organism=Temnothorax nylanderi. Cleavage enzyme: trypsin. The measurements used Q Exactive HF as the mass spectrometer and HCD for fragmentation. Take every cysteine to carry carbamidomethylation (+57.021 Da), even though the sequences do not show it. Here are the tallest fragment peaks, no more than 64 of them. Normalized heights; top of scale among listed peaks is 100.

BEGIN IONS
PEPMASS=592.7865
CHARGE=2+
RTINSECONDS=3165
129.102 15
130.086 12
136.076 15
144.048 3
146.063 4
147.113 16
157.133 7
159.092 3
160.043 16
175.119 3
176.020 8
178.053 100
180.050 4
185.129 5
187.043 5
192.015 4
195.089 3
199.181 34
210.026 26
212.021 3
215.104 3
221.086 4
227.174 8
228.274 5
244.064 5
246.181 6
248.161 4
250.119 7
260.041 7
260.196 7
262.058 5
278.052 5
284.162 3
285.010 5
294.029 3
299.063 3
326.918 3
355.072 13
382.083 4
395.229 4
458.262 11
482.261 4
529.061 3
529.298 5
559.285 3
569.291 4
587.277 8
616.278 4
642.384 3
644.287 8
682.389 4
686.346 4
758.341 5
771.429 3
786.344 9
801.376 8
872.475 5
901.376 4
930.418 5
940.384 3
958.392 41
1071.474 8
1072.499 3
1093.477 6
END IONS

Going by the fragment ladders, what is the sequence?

The precursor's neutral mass is 1183.558 Da, given m/z 592.7865 and charge 2+.

y ladder (C-terminus first), start = water + proton (19.018):
y1 147.113: +128.095 = K
y2 248.161: +101.048 = T
y3 395.229: +147.068 = F
y4 482.261: +87.032 = S
y5 569.291: +87.030 = S
y7 786.344: +217.053 = a gap that may be C(+57.02) + G (this step gives no order)
y8 901.376: +115.032 = D
y9 958.392: +57.016 = G
y10 1071.474: +113.082 = L/I
Gap between the last y ion and the whole peptide (MH+): 113.09 = L/I

With a proton (1.007) as the starting point, the b ladder from the N-terminus reads:
b2 227.174: +226.167 = perhaps L/I + L/I
b(n) 616.278: +389.104 = residues left unassigned

That gives LLGD[gap 217.053]SSFTK; these steps do not settle the rest. Each L may be isoleucine.

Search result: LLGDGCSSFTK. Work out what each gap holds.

GC[Carbamidomethyl] accounts for the 217.053 gap (calc. 217.052).
Calculated mass 1183.554 Da; observed 1183.558 Da.

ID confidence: 0.99
Interpreted peaks: 147.11 y1 | 248.16 y2 | 395.23 y3 | 482.26 y4 | 569.29 y5 | 786.34 y7 | 901.38 y8 | 958.39 y9 | 1071.47 y10 | 227.17 b2 | 616.28 b6 | 129.10 y1-H2O | 130.09 y1-NH3 | 940.38 y9-H2O | 199.18 a2